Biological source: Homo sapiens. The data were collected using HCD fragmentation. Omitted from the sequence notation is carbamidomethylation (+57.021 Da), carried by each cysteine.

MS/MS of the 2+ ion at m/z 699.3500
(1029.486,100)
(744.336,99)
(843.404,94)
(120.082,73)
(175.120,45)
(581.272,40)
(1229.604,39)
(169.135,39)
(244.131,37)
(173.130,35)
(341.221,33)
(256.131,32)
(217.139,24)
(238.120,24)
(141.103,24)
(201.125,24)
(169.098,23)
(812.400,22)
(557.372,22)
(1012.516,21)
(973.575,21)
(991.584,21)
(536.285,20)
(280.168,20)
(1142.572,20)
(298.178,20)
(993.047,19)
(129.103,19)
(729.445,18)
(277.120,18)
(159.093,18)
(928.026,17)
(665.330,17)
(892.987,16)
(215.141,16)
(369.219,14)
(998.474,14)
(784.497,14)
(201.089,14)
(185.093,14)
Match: APSLWVYGFSDR
Match probability: 0.99
Close rivals: none in contention
Modified residues: none
Molecular formula: C66H92N16O18
Monoisotopic mass: 1396.6776 Da
Mass error: +5.6 ppm
Matched intensity: 66%
Protein: Beta-crystallin B1 (CRYBB1, P53674)
Protein's organism: Homo sapiens
Measured neutral mass: 1396.685 Da
Residues whose order the peaks leave open: A1-P2, G8-D11
Fragment annotation: immonium F at 120.08; a2 at 141.10; immonium W at 159.09; b2 at 169.10; int SL-CO at 173.13; y1 at 175.12; int PS at 185.09; int SL at 201.13; b3-H2O at 238.12; b3 at 256.13; int PSL-H2O at 280.17; int PSL at 298.18; a4 at 341.22; b4 at 369.22; y5 at 581.27; y6 at 744.34; y7 at 843.40; y8 at 1029.49; y9 at 1142.57; y10 at 1229.60